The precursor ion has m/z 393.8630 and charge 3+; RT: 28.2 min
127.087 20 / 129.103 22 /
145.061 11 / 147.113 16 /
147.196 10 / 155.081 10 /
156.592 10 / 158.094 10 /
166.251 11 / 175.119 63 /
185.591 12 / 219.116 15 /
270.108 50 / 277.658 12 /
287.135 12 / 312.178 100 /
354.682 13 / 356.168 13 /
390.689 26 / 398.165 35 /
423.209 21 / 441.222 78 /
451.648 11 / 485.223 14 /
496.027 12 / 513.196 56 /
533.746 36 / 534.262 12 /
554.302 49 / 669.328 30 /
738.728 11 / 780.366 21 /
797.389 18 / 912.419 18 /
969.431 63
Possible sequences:
* IPGDQDIEHR - 0.99
Theoretical neutral mass: 1178.5680 Da | Mass error: -0.7 ppm | From protein: Pyruvate dehydrogenase E1 component (aceE, Q1LP44) | Precursor neutral mass: 1178.567 Da | Stretches of unproven order: none
Ions assigned: int PG-CO = 127.087; int PG = 155.081; y2++ = 156.592; y1-NH3+ = 158.094; y1+ = 175.119; int PGD = 270.108; y4++ = 277.658; y2+ = 312.178; y9+++ = 356.168; y6-NH3++ = 390.689; int PGDQ = 398.165; y3-H2O+ = 423.209; y3+ = 441.222; y8++ = 485.223; int PGDQD = 513.196; y9++ = 533.746; y4+ = 554.302; y5+ = 669.328; y6-NH3+ = 780.366; y6+ = 797.389; y7+ = 912.419; y8+ = 969.431

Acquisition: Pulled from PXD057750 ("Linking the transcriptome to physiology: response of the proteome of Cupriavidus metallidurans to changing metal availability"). The analysed material came from Cupriavidus metallidurans CH34. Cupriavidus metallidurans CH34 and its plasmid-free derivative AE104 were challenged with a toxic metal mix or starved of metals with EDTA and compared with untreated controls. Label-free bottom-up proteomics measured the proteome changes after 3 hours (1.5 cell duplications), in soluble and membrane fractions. The peptides result from digestion with trypsin. Instrument and fragmentation method: Orbitrap Exploris 480, HCD.